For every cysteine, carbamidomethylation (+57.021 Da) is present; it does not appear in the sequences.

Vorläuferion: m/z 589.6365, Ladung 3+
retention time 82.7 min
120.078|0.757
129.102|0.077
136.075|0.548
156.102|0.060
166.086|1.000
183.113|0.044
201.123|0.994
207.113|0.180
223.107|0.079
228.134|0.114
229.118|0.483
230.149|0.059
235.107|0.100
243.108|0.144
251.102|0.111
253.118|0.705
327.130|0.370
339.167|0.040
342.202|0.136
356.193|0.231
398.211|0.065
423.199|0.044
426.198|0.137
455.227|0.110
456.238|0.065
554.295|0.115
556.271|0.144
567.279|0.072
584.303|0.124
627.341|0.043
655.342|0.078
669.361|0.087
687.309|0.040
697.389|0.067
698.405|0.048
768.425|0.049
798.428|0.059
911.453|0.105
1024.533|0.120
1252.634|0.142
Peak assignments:
* 166.09 = y1
* 253.12 = y2
* 229.12 = b2
* 342.20 = b3
* 584.30 = b5
* 697.39 = b6
* 798.43 = b7
* 235.11 = y2-18
* 567.28 = b5-17
* 201.12 = a2
* 223.11 = YS-28 internal
* 228.13 = LN internal
* 230.15 = TK internal
* 243.11 = NQ internal
* 251.10 = YS internal
* 327.13 = PND internal
* 356.19 = LNQ internal
* 426.20 = PNDV internal
* 455.23 = KPND internal
* 136.08 = Imm-Y
Best candidate: DILNQITKPNDVYSF
Confidence: almost certain, 99%
Modifications: none
Chemical formula: C80H123N19O26
Theoretical neutral mass: 1765.8887 Da
Precursor mass error: -0.6 ppm
Intensity explained: 71%
Bond coverage: 7 of 14
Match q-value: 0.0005
From protein: Ovalbumin (SERPINB14, P01012)
Protein's organism: Gallus gallus
Observed mass: 1765.888 Da
Termini: one end was not made by the enzyme

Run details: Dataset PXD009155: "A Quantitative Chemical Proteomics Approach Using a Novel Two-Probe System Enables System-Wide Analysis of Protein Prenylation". The study's record names Homo sapiens and Mus musculus. The digest was prepared with trypsin. Instrument: Q Exactive.